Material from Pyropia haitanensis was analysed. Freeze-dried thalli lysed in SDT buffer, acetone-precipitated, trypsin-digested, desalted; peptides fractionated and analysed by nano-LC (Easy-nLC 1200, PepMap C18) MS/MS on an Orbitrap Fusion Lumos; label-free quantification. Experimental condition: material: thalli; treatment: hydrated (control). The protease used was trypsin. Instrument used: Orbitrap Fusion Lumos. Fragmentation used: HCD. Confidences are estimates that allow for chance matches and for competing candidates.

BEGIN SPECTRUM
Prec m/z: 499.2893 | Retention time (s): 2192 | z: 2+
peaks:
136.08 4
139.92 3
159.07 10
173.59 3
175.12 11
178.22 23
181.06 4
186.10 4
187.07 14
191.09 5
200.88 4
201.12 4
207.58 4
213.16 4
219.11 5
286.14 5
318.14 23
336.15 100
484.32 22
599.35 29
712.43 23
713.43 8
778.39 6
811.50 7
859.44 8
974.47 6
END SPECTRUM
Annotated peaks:
| m/z | ion |
|---|---|
| 175.12 | y1 |
| 484.32 | y4 |
| 599.35 | y5 |
| 712.43 | y6 |
| 811.50 | y7 |
| 187.07 | b2 |
| 286.14 | b3 |
| 159.07 | a2 |
Likeliest peptide: GEVLDLPVR
Conf.: toss-up, 60%
Alternative assignments: DAVLDVPLR (long shot, 35%)
Observed mass: 996.564 Da